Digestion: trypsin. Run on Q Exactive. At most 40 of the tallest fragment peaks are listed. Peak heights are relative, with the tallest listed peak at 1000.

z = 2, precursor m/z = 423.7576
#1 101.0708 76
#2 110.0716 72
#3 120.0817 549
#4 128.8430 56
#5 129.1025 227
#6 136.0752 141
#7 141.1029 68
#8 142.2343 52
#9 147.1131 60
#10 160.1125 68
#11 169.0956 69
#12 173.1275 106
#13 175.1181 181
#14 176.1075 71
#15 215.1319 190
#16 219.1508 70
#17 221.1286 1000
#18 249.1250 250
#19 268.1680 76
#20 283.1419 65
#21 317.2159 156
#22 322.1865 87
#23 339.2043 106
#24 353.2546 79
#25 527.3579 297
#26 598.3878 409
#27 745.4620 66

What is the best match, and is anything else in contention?
1. TFAPLGLK - confident, 99%

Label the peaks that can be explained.
120.0817,Imm-F
129.1025,y1-18
141.1029,int(AP-28)
147.1131,y1
169.0956,int(AP)
221.1286,a2
249.1250,b2
268.1680,int(PLG)
317.2159,y3
339.2043,int(APLG)
527.3579,y5
598.3878,y6
745.4620,y7